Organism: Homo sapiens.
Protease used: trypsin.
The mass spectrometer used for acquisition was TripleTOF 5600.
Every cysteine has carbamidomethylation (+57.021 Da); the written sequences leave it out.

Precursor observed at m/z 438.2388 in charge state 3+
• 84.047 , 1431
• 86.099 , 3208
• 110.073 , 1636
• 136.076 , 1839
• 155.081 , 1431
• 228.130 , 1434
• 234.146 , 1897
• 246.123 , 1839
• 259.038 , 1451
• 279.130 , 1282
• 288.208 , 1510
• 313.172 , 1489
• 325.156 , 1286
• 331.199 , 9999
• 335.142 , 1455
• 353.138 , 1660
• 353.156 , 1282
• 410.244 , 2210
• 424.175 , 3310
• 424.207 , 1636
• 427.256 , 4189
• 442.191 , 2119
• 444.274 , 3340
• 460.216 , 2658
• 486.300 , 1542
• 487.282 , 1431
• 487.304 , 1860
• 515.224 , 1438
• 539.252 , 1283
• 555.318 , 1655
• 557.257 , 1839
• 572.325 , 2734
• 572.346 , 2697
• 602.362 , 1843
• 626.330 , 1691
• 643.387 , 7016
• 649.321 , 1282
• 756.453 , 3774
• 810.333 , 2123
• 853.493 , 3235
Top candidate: EASTAPLAQIPSK, probability 0.99
Mass error: -6.7 ppm; Explained intensity: 46%; Protein: Long-chain fatty acid transport protein 1 (SLC27A1, Q6PCB7); Residues: 226-238
Ion assignments: [(86.099, "imm L/I"), (234.146, "y2"), (331.199, "y3"), (427.256, "y8++"), (442.191, "b5-H2O"), (444.274, "y4"), (539.252, "b6-H2O"), (555.318, "y5-NH3"), (557.257, "b6"), (572.346, "y5"), (643.387, "y6"), (756.453, "y7")]